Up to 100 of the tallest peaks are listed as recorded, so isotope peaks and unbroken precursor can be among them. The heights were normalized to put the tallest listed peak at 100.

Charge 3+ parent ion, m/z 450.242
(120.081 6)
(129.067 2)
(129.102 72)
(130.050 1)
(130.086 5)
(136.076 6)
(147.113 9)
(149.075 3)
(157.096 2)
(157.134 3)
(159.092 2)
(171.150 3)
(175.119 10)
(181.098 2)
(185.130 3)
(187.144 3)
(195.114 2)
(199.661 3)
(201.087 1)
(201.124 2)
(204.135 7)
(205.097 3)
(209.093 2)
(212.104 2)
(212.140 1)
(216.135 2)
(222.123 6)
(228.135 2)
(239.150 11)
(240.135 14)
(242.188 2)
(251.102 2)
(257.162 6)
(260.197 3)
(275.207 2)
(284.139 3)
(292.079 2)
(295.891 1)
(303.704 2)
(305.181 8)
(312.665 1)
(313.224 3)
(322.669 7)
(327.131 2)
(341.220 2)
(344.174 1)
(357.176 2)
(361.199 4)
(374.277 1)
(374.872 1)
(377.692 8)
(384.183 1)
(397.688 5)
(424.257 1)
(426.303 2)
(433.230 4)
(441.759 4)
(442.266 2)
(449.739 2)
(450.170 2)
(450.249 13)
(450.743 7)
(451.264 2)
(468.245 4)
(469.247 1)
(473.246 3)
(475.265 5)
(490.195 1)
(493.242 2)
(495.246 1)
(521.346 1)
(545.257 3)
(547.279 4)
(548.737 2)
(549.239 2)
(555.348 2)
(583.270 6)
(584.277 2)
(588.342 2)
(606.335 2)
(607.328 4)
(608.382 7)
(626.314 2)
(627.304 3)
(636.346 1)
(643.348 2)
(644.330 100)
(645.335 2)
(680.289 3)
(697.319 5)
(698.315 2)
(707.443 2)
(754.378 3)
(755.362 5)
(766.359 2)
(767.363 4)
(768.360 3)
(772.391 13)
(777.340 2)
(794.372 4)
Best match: LKAIEPNDYTGK
Confidence: 0.99
PTMs: none; Molecular formula: C60H97N15O20; Calculated monoisotopic mass: 1347.7034 Da; Matched intensity: 29%; Cleavages seen: 10 of 11; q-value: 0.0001; From protein: Gamma-glutamylcyclotransferase (GGCT, O75223); Residues: 160-171; Protein's organism: Homo sapiens; Precursor neutral mass: 1347.704 Da
Fragment assignments:
mz,ion
147.113,y1
204.135,y2
305.181,y3
468.245,y4
583.270,y5
697.319,y6
794.372,y7
397.688,y7^2+
242.188,b2
313.224,b3
426.303,b4
555.348,b5
129.102,y1-H2O
130.086,y1-NH3
680.289,y6-NH3
777.340,y7-NH3
545.257,y10-H2O^2+
136.076,Y immonium
469.247,y4 M+1
584.277,y5 M+1
Looks chimeric with: SKAEEVVSFVKK, 3+, precursor 450.93. Ions: b2 216.135, y2 275.207, y3 374.277, y4 521.346, y5 608.382, b6 644.330, y6 707.443

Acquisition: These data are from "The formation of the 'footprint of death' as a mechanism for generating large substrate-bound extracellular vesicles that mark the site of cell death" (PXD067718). The biological material was derived from Homo sapiens. Sample details: strain: A431; treatment: BH3-mimetic cocktail (ABT-737 plus S63845); dose: 2.5 µM ABT-737, 0.5 µM S63845. Enzyme: trypsin. Acquired on Orbitrap Eclipse with HCD.